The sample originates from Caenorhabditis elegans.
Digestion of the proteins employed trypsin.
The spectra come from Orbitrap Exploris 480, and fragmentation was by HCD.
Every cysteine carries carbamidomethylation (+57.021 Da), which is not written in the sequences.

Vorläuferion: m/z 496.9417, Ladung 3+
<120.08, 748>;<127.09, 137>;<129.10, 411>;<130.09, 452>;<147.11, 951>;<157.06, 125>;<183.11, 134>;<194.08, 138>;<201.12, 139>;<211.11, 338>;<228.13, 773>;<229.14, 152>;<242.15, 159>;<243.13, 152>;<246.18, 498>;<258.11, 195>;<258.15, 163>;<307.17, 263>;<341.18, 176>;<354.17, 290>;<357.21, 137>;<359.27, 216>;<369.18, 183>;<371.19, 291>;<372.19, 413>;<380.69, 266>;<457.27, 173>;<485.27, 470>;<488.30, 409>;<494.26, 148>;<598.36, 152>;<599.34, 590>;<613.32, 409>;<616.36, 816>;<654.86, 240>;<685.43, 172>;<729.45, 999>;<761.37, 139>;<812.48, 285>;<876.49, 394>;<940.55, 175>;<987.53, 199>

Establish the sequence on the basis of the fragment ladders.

With m/z 496.9417 and charge 3+, the precursor has a neutral mass of 1487.803 Da.

y series, reading in from the C-terminus, initial value water plus a proton (19.018):
y1 147.11: +128.09 = K
y2 246.18: +99.07 = V
y3 359.27: +113.09 = L/I
y4 488.30: +129.03 = E
y5 616.36: +128.06 = Q
y6 729.45: +113.09 = L/I
y7 876.49: +147.04 = M(+15.99)
Remainder from the last y ion to MH+: 612.32 = a stretch of undetermined residues

In the b series, reading runs from the N-terminus and begins at a proton (1.007):
b2 228.13: +227.12 = perhaps A + R, or L/I + N, or Q + V (order unknown)
b4 372.19: +144.06 = perhaps G + S (order unknown)
b5 485.27: +113.08 = L/I
b6 613.32: +128.05 = Q

Sequence with mass gaps: [227.12 Da][144.06 Da]LQM[Oxidation]LQELVK. I and L are not distinguished.

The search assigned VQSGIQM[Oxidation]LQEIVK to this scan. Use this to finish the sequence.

- VQ: calculated 227.127, observed 227.12
- SG: calculated 144.053, observed 144.06
Peptide mass: 1487.802 Da (calculated).

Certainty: 99%
Annotated peaks:
147.11 y1 +K
246.18 y2 +V
359.27 y3 +I
488.30 y4 +E
616.36 y5 +Q
729.45 y6 +L
876.49 y7 +M[Oxidation]
228.13 b2 +VQ
372.19 b4 +SG
485.27 b5 +I
613.32 b6 +Q
129.10 y1-H2O
130.09 y1-NH3
598.36 y5-H2O
599.34 y5-NH3
812.48 y7-CH4SO
987.53 y8-NH3
494.26 y8-NH3++
211.11 b2-NH3
354.17 b4-H2O
457.27 a5
242.15 internal IQ
243.13 internal EI
258.11 internal QE
258.15 internal SGI
371.19 internal LQE